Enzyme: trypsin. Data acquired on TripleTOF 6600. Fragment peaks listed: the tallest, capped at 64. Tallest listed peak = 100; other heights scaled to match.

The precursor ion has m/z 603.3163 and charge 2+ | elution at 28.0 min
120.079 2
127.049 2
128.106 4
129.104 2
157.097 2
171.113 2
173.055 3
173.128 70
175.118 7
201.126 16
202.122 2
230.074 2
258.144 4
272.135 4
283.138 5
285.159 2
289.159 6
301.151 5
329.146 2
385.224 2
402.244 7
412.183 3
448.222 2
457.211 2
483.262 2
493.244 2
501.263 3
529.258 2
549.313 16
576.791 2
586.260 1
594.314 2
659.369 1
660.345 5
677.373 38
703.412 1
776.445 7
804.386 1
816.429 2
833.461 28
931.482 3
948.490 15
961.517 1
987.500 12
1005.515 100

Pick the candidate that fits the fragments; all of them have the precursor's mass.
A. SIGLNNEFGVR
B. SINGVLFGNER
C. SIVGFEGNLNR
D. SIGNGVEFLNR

Choose D, SIGNGVEFLNR. The b and y ion matches total 5 for A, 3 for B, 6 for C and 9 for D.

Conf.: confident
Peak identities:
y1 +R	175.118
y2 +N	289.159
y3 +L	402.244
y4 +F	549.313
y8	948.490
y9 +G	1005.515
b2 +SI	201.126
b3 +G	258.144
b8	804.386
y2-17	272.135
y3-17	385.224
y5-18	660.345
y7-18	816.429
y9-18	987.500
b5-17	412.183
a2	173.128
precursor-18(2+)	594.314
internal GV	157.097
internal IG	171.113
F immonium	120.079